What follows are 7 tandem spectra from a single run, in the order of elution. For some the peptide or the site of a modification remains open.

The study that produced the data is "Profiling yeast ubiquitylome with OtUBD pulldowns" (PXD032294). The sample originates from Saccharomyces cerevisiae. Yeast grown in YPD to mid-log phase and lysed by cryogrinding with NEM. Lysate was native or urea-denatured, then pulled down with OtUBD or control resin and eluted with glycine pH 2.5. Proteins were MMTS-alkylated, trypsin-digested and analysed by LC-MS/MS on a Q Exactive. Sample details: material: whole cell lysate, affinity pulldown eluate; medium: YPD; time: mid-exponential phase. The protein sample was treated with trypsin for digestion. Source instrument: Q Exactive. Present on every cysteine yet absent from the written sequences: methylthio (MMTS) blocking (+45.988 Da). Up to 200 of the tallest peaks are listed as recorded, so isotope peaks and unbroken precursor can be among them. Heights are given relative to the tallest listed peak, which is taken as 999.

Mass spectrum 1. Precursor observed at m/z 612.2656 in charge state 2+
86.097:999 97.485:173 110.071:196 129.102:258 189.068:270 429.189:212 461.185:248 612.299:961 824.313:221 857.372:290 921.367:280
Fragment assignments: {"824.313": "y7", "921.367": "y8", "461.185": "y8++", "189.068": "b2", "857.372": "y8-CH4SO", "429.189": "y8-CH4SO++", "86.097": "immonium L/I"}
Best match: MGLPDGESNM[Oxidation]R at M+1 75%

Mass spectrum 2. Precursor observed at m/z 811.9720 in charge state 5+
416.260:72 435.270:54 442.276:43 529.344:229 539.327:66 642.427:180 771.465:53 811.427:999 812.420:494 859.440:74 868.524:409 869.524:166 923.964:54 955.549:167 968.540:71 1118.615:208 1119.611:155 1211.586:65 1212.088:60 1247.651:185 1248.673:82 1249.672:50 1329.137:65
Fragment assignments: {"416.260": "y3", "529.344": "y4", "642.427": "y5", "771.465": "y6", "868.524": "y7", "955.549": "y8", "1118.615": "y9", "1247.651": "y10", "1211.586": "y19++", "869.524": "y7 isotope", "1119.611": "y9 isotope", "1212.088": "y19++ isotope"}
Best match: LVDDDENNPSHYPHPYEYEIDHQEYSPEILQIR at M+1 60%; LVDDDEN[Deamidated]NPSHYPHPYEYEIDHQEYSPEILQIR 15%; LVDDDENN[Deamidated]PSHYPHPYEYEIDHQEYSPEILQIR 10%
A deamidated peptide is hard to tell from a heavier isotope of the unmodified one.

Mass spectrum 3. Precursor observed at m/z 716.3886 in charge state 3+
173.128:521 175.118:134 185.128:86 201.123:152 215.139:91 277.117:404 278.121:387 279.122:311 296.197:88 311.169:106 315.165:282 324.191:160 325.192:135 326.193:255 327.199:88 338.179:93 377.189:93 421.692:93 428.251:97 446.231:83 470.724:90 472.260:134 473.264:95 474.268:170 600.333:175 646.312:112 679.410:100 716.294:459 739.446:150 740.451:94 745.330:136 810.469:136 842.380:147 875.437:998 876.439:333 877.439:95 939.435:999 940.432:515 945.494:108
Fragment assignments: {"175.118": "y1", "338.179": "y2", "745.330": "y5", "842.380": "y6", "421.692": "y6++", "939.435": "y7", "201.123": "b2", "315.165": "b3", "428.251": "b4", "810.469": "b8", "875.437": "y7-CH4SO", "173.128": "a2", "185.128": "int. LA", "215.139": "int. IT", "311.169": "int. NVP", "327.199": "int. VNI", "876.439": "y7-CH4SO isotope", "877.439": "y7-CH4SO 2nd isotope", "940.432": "y7 isotope"}
Best match: TVNITPLALANVPPPM[Oxidation]YYR at M+1 95%

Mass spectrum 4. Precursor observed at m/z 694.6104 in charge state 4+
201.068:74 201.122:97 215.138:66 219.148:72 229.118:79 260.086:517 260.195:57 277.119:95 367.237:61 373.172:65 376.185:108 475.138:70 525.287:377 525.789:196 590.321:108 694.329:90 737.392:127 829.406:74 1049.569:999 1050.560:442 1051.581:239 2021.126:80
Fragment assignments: {"590.321": "y5", "737.392": "y6", "1049.569": "y9", "525.287": "y9++", "260.086": "b3", "373.172": "b4", "829.406": "b8", "201.122": "int. SI", "229.118": "int. DL", "277.119": "int. FE", "376.185": "int. FEV", "525.789": "y9++ isotope"}
Best match: SGDLVNKDFQFEVFVPSKFTNSIR at M+1 90%

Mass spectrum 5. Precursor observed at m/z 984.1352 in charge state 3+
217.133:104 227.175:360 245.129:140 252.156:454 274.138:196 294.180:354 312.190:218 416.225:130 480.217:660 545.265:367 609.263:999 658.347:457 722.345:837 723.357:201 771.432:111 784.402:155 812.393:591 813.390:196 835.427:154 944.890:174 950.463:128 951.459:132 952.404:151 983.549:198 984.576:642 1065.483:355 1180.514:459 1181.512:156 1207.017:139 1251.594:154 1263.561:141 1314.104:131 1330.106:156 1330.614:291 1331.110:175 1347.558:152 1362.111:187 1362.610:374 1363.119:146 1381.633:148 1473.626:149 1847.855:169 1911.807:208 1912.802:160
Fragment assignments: {"480.217": "y4", "609.263": "y5", "722.345": "y6", "835.427": "y7", "950.463": "y8", "1065.483": "y9", "1180.514": "y10", "1911.807": "y16", "1362.111": "y23++", "227.175": "b2", "416.225": "y4-CH4SO", "545.265": "y5-CH4SO", "658.347": "y6-CH4SO", "771.432": "y7-CH4SO", "1330.106": "y23-CH4SO++", "294.180": "int. LPT-H2O", "312.190": "int. LPT", "951.459": "y8 isotope", "1181.512": "y10 isotope", "1330.614": "y23-CH4SO++ isotope", "1331.110": "y23-CH4SO++ 2nd isotope", "1362.610": "y23++ isotope", "1363.119": "y23++ 2nd isotope", "1912.802": "y16 isotope"}
Best match: LLPTLFTDHPLNDEYDDDLLEGM[Oxidation]TR at M+1 80%; LLPTLFTDHPLN[Deamidated]DEYDDDLLEGM[Oxidation]TR 10%
A deamidated peptide is hard to tell from a heavier isotope of the unmodified one.

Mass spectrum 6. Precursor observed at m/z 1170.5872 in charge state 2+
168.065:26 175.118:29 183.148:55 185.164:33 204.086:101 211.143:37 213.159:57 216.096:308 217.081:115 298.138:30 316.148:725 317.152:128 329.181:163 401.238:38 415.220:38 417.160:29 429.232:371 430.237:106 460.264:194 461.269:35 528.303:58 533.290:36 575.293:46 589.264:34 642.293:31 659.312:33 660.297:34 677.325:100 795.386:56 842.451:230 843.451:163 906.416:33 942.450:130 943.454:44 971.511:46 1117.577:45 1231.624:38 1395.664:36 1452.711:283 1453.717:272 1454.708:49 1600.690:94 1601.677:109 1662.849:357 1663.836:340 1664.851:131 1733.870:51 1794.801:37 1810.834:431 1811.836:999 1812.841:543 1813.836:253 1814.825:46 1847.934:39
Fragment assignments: {"533.290": "y5", "795.386": "y7", "942.450": "y8", "1452.711": "y12", "1662.849": "y14", "1733.870": "y15", "1847.934": "y16", "216.096": "b2", "329.181": "b3", "677.325": "b6", "429.232": "y4-NH3", "1117.577": "y19-H2O++", "589.264": "b5-NH3", "659.312": "b6-H2O", "660.297": "b6-NH3", "430.237": "y4-NH3 isotope", "943.454": "y8 isotope", "1453.717": "y12 isotope", "1454.708": "y12 2nd isotope"}
Best match: SQLYNAPLPNWLFFDSGELK at M+1 90%

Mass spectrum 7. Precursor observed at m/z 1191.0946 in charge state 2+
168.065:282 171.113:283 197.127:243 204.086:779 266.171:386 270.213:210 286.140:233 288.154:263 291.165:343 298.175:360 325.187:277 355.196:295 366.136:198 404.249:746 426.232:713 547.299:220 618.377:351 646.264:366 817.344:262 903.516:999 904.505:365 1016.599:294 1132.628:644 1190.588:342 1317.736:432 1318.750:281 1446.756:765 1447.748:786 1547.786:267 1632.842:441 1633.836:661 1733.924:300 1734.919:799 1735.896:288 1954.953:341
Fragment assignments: {"291.165": "y3", "404.249": "y4", "618.377": "y6", "903.516": "y9", "1016.599": "y10", "1317.736": "y13", "1446.756": "y14", "1632.842": "y16", "1733.924": "y17", "298.175": "b3", "355.196": "b4", "426.232": "b5", "646.264": "b7", "171.113": "a2", "197.127": "int. PV", "286.140": "int. DIG", "288.154": "int. TSV", "325.187": "int. PVGA", "1318.750": "y13 isotope", "1447.748": "y14 isotope", "1633.836": "y16 isotope", "1734.919": "y17 isotope"}
Best match: TPVGACATSVESVDIGVETILSGK at M+2 99%